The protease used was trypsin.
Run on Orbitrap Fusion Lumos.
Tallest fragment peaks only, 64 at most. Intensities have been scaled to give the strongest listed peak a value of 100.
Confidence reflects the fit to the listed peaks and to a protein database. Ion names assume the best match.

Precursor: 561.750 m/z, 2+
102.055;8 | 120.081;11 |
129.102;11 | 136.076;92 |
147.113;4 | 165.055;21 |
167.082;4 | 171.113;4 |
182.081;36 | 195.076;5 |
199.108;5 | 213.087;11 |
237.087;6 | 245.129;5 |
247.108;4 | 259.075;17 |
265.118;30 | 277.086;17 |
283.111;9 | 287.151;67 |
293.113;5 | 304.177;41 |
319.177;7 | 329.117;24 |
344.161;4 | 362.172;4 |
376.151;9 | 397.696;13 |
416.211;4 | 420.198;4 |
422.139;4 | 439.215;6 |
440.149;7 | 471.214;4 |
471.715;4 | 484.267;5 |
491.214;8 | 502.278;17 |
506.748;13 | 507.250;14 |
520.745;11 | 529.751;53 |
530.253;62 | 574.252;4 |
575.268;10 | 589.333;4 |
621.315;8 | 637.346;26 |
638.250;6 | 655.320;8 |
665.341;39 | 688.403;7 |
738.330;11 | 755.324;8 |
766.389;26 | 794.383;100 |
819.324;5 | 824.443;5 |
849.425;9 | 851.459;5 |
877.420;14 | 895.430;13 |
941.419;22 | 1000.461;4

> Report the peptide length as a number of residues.
8 amino acid residues.

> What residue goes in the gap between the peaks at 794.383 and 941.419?
The two peaks differ by 147.036; this matches methionine (M) with oxidation, residue mass 147.035.

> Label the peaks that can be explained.
immonium E 102.06 | immonium F 120.08 | immonium Y 136.08 | int. PT-CO 171.11 | y1 182.08 | int. PT 199.11 | int. EM[+15.9949]-H2O 259.08 | y2-CH4SO 265.12 | int. EM[+15.9949] 277.09 | b2-NH3 287.15 | int. YE 293.11 | b2 304.18 | y2 329.12 | int. PTY-H2O 344.16 | int. PTY 362.17 | b6++ 397.70 | y3-H2O 440.15 | b7++ 471.21 | b7++ M+1 471.72 | b4-H2O 484.27 | int. PTYE 491.21 | b4 502.28 | p-CH4SO++ 529.75 | p-CH4SO++ M+1 530.25 | a5 637.35 | int. PTYEM[+15.9949] 638.25 | b5 665.34 | y6-CH4SO 755.32 | a6 766.39 | b6 794.38 | y6 819.32 | b7-CH4SO 877.42 | b7 941.42

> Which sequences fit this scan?
FRPTYEM[+15.9949]Y
Reliability: near certain

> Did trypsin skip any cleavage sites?
Count: 0.

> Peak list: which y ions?
y1, y2 and y6.

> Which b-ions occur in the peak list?
b2, b4, b5, b6 and b7.

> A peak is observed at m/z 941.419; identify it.
It is b7 at m/z 941.419: the first 7 residues (FRPTYEM), charge 1+.